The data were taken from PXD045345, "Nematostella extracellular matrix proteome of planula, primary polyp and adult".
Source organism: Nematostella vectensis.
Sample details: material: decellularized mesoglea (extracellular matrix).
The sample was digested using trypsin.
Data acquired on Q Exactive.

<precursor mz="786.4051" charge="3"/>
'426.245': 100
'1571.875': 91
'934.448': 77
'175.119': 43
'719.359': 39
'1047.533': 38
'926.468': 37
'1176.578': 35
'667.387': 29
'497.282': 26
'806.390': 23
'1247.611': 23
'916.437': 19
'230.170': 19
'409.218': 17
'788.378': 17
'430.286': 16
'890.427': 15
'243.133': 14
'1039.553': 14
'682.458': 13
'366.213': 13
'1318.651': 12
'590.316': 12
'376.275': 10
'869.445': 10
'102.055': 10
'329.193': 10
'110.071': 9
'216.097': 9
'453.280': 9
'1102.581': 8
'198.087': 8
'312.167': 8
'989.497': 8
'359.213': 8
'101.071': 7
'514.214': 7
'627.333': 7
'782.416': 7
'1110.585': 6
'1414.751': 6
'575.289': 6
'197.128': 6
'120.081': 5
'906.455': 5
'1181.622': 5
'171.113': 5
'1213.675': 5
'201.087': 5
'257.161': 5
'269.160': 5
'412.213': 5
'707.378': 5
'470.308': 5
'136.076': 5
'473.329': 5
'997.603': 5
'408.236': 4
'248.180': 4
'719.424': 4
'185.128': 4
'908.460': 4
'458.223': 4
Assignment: [TMT6plex]-TVC[Carbamidomethyl]Q[Deamidated]SQLEAALGPDGIASPGR, 99%
Mods: a TMT 6/10/11-plex tag on the N-terminus, carbamidomethylation on C3 and deamidation on Q4; Formula: C96[13C]4H166N27[15N]O35S; Mass error: +1.7 ppm; Share of listed intensity explained: 54%; Bond coverage: 13 of 20; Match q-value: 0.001; From protein: Thyroglobulin type-1 domain-containing protein (NEMVEDRAFT_v1g113598, A7SCV6); Species: Nematostella vectensis
Fragment assignments:
101.071: imm Q
102.055: imm E
171.113: internal-LG
175.119: y1
185.128: internal-AL
198.087: internal-SQ-18
201.087: internal-EA
216.097: internal-SQ
230.170: cleaved tag
243.133: internal-LE
312.167: y3-17
329.193: y3
430.286: b2
458.223: internal-Q[Deamidated]SQL
590.316: b3
719.359: b4
788.378: b5-18
806.390: b5
869.445: y9
906.455: a6
908.460: y10-18
916.437: b6-18
926.468: y10
934.448: b6
1039.553: y11
1047.533: b7
1110.585: y12
1176.578: b8
1181.622: y13
1247.611: b9
1318.651: b10